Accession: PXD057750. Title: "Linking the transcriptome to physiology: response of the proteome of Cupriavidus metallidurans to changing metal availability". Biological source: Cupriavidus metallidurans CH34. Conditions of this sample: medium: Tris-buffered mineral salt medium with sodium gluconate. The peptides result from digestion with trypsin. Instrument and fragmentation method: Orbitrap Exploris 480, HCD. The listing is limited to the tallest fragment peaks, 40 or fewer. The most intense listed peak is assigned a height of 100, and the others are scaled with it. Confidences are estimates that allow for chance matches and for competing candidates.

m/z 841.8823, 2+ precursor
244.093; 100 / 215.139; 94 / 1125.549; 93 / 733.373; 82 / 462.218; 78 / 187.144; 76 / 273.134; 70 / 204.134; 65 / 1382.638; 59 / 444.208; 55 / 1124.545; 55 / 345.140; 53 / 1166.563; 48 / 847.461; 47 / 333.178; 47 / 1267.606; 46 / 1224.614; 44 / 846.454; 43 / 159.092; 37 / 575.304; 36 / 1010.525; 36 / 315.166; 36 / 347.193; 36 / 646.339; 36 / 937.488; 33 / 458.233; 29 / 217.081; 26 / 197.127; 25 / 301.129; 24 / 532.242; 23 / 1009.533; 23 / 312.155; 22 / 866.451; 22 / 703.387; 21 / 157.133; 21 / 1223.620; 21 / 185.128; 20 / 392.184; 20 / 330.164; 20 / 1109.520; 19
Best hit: NWDTGGDAYAGWITR
Confidence in the match: 99%
Formula: C75H103N21O24
Calculated monoisotopic mass: 1681.7485 Da
Precursor mass error: +0.9 ppm
Explained intensity: 26%
Cleavages seen: 6 of 14
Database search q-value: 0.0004
Source protein: DUF6630 domain-containing protein (Rmet_5570, Q1LBP7)
Residues: 129-143
Measured neutral mass: 1681.750 Da
Peptide ends: one end was not made by the enzyme
Identified fragments: 244.093 int. GDA, 273.134 a2, 1382.638 y13, 1166.563 y11, 1267.606 y12, 159.092 imm. W, 937.488 y8, 301.129 b2, 866.451 y7, 703.387 y6